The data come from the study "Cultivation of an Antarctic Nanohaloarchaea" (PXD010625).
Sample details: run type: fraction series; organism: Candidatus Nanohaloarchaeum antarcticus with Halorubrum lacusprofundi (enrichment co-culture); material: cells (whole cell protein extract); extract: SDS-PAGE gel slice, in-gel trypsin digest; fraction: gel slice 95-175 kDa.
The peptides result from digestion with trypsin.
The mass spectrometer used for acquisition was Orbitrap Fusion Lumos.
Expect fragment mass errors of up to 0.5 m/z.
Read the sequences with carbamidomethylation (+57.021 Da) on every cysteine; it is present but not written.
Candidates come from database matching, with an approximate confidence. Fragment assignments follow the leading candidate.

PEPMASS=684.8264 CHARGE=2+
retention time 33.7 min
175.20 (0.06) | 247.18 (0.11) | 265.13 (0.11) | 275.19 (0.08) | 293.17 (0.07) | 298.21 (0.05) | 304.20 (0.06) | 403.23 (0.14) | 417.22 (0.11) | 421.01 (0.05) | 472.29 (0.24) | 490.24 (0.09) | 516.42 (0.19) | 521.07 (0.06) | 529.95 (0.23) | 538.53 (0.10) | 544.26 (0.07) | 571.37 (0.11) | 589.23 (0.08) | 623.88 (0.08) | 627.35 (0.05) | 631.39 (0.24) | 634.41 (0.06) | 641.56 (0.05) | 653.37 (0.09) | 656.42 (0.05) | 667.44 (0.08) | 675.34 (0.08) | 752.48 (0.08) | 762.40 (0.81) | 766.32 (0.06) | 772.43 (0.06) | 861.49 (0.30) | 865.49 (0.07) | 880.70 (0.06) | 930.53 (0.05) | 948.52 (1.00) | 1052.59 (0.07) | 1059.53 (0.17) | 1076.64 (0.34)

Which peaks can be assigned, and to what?
175.20 y1
304.20 y2
417.22 y3
516.42 y4
631.39 y5
762.40 y6
861.49 y7
948.52 y8
1076.64 y9
293.17 b2
930.53 y8-H2O
1059.53 y9-NH3
529.95 y9-H2O(2+)
275.19 b2-H2O
403.23 b3-H2O
490.24 b4-H2O
589.23 b5-H2O
265.13 a2

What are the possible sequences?
EYQSVMDVIER
Match probability: 0.99

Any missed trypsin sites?
None present.